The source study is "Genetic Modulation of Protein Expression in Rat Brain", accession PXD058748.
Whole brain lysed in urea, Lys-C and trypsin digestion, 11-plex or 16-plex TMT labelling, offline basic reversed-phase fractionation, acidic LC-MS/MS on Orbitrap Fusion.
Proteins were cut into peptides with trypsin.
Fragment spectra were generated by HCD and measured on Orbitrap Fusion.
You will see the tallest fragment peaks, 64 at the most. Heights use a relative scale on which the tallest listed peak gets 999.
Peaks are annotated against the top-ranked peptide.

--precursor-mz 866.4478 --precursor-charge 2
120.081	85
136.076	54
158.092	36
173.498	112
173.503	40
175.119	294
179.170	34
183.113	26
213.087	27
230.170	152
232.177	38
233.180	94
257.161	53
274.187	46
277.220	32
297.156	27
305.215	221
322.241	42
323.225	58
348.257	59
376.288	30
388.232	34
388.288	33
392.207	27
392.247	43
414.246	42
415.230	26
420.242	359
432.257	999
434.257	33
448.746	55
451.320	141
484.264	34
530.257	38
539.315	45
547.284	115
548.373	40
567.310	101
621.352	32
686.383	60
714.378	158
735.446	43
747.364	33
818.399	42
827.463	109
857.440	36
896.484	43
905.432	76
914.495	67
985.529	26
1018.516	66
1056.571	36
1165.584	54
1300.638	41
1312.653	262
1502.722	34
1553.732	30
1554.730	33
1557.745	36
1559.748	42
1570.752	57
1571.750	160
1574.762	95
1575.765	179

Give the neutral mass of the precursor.
The expression (m/z − 1.00728) × 2 evaluates to 1730.881 Da.

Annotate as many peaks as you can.
imm F = 120.081; y1-NH3 = 158.092; y1 = 175.119; y2-NH3 = 257.161; y2 = 274.187; intact tag = 305.215; a1 = 392.247; y4-H2O = 414.246; y4-NH3 = 415.230; b1 = 420.242; y4 = 432.257; y5-NH3 = 530.257; a2 = 539.315; y5 = 547.284; b2 = 567.310; a3 = 686.383; b3 = 714.378; y7 = 747.364; y8 = 818.399; b4 = 827.463; p-H2O++ = 857.440; b5-H2O = 896.484; y9 = 905.432; b5 = 914.495; b6 = 985.529; y10 = 1018.516; b7 = 1056.571; y11 = 1165.584; b9 = 1300.638; y12 = 1312.653

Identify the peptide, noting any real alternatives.
(tmtpro)-DFFLSAAEDGTVR, firm